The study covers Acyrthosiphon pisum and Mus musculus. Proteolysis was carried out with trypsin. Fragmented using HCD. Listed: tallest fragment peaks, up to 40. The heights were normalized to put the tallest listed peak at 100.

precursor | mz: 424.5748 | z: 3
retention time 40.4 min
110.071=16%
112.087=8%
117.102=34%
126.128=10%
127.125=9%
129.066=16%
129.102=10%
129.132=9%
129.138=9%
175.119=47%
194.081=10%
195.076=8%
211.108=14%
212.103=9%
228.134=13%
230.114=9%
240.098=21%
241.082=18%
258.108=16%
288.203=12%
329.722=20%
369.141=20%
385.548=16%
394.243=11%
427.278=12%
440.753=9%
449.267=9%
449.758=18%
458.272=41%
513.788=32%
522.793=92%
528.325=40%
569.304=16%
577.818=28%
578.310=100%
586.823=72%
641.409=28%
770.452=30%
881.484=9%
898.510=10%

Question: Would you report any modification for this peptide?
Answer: Negative.

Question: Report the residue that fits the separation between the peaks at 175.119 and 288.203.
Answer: That is a gap of 113.084, so it matches leucine or isoleucine (L/I) (residue mass 113.084).

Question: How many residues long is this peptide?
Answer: 10 residues.

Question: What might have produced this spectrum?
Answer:
1. VQEQELTRLR (very high)

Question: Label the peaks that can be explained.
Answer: 578.310: y9-NH3++, 522.793: y8++, 586.823: y9++, 175.119: y1, 458.272: y7++, 528.325: y4-NH3, 513.788: y8-H2O++, 770.452: y6-NH3, 641.409: y5-NH3, 577.818: y9-H2O++, 240.098: QE-H2O internal, 329.722: y5++, 449.758: y7-NH3++, 258.108: QE internal, 211.108: b2-NH3, 228.134: b2, 427.278: y3-NH3, 288.203: y2, 394.243: y6++, 898.510: y7-NH3, 230.114: QE-CO internal, 449.267: y7-H2O++, 112.087: immonium R-NH3

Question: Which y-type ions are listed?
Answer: y1, y2, y5, y6, y7, y8 and y9.

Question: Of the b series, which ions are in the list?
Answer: b2.

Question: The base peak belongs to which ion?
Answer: At m/z 578.310: y9-NH3++, corresponding to the last 9 residues (QEQELTRLR), charge 2+ after loss of ammonia.